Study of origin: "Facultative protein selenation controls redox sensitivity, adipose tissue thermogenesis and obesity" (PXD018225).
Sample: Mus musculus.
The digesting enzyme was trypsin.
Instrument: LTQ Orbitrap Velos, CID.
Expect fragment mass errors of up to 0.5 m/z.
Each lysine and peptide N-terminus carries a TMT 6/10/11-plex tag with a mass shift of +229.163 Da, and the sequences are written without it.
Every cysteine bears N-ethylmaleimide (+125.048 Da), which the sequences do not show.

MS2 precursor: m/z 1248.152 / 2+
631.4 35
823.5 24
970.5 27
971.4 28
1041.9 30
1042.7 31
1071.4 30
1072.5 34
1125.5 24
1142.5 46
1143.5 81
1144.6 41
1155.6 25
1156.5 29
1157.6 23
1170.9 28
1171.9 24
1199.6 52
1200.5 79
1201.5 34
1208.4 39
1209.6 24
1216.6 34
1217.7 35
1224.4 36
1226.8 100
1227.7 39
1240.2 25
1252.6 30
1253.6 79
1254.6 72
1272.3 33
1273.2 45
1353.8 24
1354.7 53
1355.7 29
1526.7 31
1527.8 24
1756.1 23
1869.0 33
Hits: {"ATNYGSFTATPPPTLWEVSAR": "90%"}
Molecular formula: C111[13C]4H172N27[15N]O34; Calculated mass: 2494.2695 Da; Share of listed intensity explained: 15%; Cleavages seen: 6 of 20; Measured neutral mass: 2494.289 Da
What each peak is:
- 823.5: b6
- 970.5: b7
- 1071.4: b8
- 1125.5: b9-NH3
- 1142.5: b9
- 1155.6: y10
- 1252.6: y11
- 1353.8: y12